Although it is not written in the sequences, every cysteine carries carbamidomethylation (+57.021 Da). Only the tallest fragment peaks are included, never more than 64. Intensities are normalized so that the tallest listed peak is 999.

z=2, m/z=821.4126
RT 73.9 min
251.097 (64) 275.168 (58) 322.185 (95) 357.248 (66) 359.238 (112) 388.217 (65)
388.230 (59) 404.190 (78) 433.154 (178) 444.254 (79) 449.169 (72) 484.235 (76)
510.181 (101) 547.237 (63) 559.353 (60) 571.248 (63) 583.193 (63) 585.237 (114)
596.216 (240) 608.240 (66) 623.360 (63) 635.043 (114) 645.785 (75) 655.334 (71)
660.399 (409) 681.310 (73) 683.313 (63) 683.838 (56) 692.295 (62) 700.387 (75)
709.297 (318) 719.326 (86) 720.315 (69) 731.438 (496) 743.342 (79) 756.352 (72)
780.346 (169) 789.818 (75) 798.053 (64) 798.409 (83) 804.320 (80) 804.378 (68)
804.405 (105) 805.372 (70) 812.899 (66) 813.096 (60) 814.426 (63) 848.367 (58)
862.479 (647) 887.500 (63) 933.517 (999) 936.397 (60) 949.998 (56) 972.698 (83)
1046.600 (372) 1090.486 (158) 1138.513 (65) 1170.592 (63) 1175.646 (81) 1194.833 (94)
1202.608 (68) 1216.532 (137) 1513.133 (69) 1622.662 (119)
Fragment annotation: 359.24 = y3, 433.15 = int SSEE, 449.17 = b4-H2O, 559.35 = y5, 596.22 = b5, 660.40 = y6, 681.31 = a6, 709.30 = b6, 731.44 = y7, 780.35 = b7, 812.90 = p-NH3(2+), 862.48 = y8, 933.52 = y9, 1046.60 = y10, 1175.65 = y11
Best candidate: YSSEEIAMATVTALR
Assignment confidence: high
Formula: C70H116N18O25S
Theoretical neutral mass: 1640.8080 Da
Explained intensity: 53%
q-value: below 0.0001
Neutral mass: 1640.811 Da

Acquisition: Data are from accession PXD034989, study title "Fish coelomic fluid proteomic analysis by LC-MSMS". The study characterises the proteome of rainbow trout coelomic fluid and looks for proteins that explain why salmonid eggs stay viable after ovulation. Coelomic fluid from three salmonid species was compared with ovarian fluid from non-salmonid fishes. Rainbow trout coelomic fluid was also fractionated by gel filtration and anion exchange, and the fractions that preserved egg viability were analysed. The proteins underwent trypsin digestion. The mass spectrometer was timsTOF Pro.